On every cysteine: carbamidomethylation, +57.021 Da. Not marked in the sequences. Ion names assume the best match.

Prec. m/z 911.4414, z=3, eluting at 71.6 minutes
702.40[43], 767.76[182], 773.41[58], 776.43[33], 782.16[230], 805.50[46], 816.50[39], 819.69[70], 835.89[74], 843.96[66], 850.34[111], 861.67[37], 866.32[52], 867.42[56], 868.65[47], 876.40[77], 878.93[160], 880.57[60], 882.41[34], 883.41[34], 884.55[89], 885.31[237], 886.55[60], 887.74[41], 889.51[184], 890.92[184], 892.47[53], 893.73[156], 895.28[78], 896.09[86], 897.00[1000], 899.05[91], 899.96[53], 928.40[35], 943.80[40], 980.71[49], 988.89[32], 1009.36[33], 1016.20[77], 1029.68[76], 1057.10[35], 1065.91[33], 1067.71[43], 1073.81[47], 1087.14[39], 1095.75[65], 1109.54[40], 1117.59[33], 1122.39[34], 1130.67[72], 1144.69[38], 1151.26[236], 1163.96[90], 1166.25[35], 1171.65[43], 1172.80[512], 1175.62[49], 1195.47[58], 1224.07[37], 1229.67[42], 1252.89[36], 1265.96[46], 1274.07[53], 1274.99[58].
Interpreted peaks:
702.40,y6
773.41,y7
1175.62,y10
767.76,y13++
850.34,b16-H2O++
What it could be:
1) SGVVTDGVKHSMN(deam)PFCEIAVEEAVR (tentative, 55%)
2) SGVVTDGVKHSMNPFCEIAVEEAVR picked at isotope +1 (speculative, 5%)
The 1 Da shift has two readings: isotope or deamidation.

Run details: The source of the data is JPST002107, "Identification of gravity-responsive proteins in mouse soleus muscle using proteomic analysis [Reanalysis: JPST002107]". Source organism: Mus musculus. The peptides result from digestion with trypsin. For these measurements the instrument was LTQ Orbitrap Elite and fragmentation was done by CID. Fragment tolerance: 0.5 m/z.